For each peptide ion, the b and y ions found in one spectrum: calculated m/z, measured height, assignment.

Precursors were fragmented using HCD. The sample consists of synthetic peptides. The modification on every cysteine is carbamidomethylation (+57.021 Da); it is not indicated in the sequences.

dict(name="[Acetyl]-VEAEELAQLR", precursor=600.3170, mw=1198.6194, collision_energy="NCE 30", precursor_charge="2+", mz_array=[175.119, 271.129, 288.203, 342.166, 365.216, 416.262, 429.738, 465.256, 471.209, 487.299, 529.777, 600.251, 600.383, 713.335, 729.425, 784.372, 858.468, 929.505, 1025.515, 1058.548], intensity_array=[23, 75, 32, 56, 1, 50, 2, 4, 36, 100, 2, 31, 74, 13, 77, 6, 68, 49, 2, 13], annotation=["y1", "b2", "y2", "b3", "y6++", "y3", "y7++", "y8++", "b4", "y4", "y9++", "b5", "y5", "b6", "y6", "b7", "y7", "y8", "b9", "y9"])

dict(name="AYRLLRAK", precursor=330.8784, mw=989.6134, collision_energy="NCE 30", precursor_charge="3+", mz_array=[147.113, 196.108, 218.150, 235.108, 374.251, 378.764, 387.243, 391.209, 460.295, 487.335, 504.293, 600.419, 617.377], intensity_array=[4, 2, 3, 1, 9, 14, 11, 7, 100, 7, 2, 10, 11], annotation=["y1", "b3++", "y2", "b2", "y3", "y6++", "b6++", "b3", "y7++", "y4", "b4", "y5", "b5"])

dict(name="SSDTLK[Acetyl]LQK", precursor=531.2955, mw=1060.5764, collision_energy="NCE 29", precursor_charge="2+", mz_array=[147.113, 175.071, 290.098, 386.750, 391.146, 487.779, 504.230, 558.361, 671.445, 772.493, 887.520, 974.552], intensity_array=[4, 76, 23, 3, 32, 1, 12, 75, 69, 70, 100, 6], annotation=["y1", "b2", "b3", "y6++", "b4", "y8++", "b5", "y4", "y5", "y6", "y7", "y8"])

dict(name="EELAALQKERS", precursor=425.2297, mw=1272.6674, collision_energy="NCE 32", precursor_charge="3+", mz_array=[106.050, 259.092, 260.148, 262.151, 324.177, 380.719, 391.194, 416.238, 451.756, 508.298, 519.289, 572.820, 647.347, 760.431, 831.468, 902.505, 1012.531], intensity_array=[2, 7, 2, 10, 6, 44, 24, 71, 100, 32, 69, 2, 83, 38, 32, 15, 2], annotation=["y1", "b2", "y4++", "y2", "y5++", "y6++", "y3", "y7++", "y8++", "y9++", "y4", "y10++", "y5", "y6", "y7", "y8", "b9"])

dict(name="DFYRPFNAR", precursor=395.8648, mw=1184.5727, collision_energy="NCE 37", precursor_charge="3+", mz_array=[175.119, 246.156, 263.103, 302.664, 360.199, 380.714, 462.246, 507.267, 535.780, 582.267, 604.320], intensity_array=[44, 15, 2, 15, 19, 18, 64, 20, 4, 2, 100], annotation=["y1", "y2", "b2", "y5++", "y3", "y6++", "y7++", "y4", "y8++", "b4", "y5"])

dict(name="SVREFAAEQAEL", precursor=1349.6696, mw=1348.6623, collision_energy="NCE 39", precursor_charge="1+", mz_array=[132.102, 187.108, 343.209, 472.251, 619.320, 690.357, 761.394, 890.437, 1018.495, 1089.532, 1218.575], intensity_array=[5, 100, 91, 51, 22, 33, 22, 71, 22, 16, 29], annotation=["y1", "b2", "b3", "b4", "b5", "b6", "b7", "b8", "b9", "b10", "b11"])

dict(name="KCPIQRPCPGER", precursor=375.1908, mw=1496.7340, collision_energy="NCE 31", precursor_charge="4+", mz_array=[175.119, 181.095, 229.622, 261.815, 289.133, 294.166, 304.162, 358.163, 361.183, 386.186, 392.218, 436.214, 440.745, 458.236, 499.270, 500.243, 520.760, 556.785, 618.266, 627.328, 715.319], intensity_array=[100, 3, 21, 3, 32, 2, 21, 4, 63, 33, 19, 22, 2, 80, 8, 72, 14, 5, 2, 3, 15], annotation=["y1", "y3++", "y4++", "b6+++", "b2", "b7+++", "y2", "y6++", "y3", "b3", "b6++", "y7++", "b7++", "y4", "b4", "y8++", "b8++", "y9++", "y5", "b5", "y6"])

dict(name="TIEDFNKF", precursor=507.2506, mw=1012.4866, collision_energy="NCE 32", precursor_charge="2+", mz_array=[166.086, 215.139, 294.181, 344.182, 408.224, 459.209, 555.293, 670.320, 799.362, 848.415, 912.446], intensity_array=[30, 60, 42, 2, 25, 2, 21, 26, 100, 3, 7], annotation=["y1", "b2", "y2", "b3", "y3", "b4", "y4", "y5", "y6", "b7", "y7"])

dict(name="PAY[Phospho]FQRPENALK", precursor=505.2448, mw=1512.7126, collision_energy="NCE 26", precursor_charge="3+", mz_array=[147.113, 169.097, 260.197, 412.127, 422.181, 445.277, 478.270, 535.229, 551.804, 559.195, 592.250, 627.769, 671.372, 673.319, 684.311, 687.254, 708.837, 843.355], intensity_array=[25, 8, 4, 4, 10, 2, 2, 5, 5, 3, 34, 100, 9, 50, 25, 1, 91, 4], annotation=["y1", "b2", "y2", "b3", "b6++", "y4", "y8++", "b8++", "y9++", "b4", "b9++", "b10++", "y6", "y10++", "b11++", "b5", "y11++", "b6"])

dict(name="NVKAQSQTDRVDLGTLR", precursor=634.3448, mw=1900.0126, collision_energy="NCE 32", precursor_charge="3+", mz_array=[175.119, 214.119, 288.203, 342.214, 413.251, 446.272, 465.280, 559.356, 573.317, 637.347, 674.383, 680.863, 744.892, 773.452, 780.410, 844.458, 893.992, 1128.576], intensity_array=[5, 3, 2, 2, 2, 1, 7, 13, 3, 3, 2, 15, 18, 2, 100, 2, 2, 1], annotation=["y1", "b2", "y2", "b3", "b4", "y4", "y8++", "y5", "y10++", "y11++", "y6", "y12++", "y13++", "y7", "y14++", "y15++", "y16++", "b10"])

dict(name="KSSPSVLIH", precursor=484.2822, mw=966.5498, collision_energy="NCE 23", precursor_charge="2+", mz_array=[156.077, 216.134, 269.161, 303.166, 382.245, 586.320, 665.398, 699.404, 752.430, 812.488, 839.462], intensity_array=[100, 6, 11, 5, 3, 3, 18, 9, 19, 49, 47], annotation=["y1", "b2", "y2", "b3", "y3", "b6", "y6", "b7", "y7", "b8", "y8"])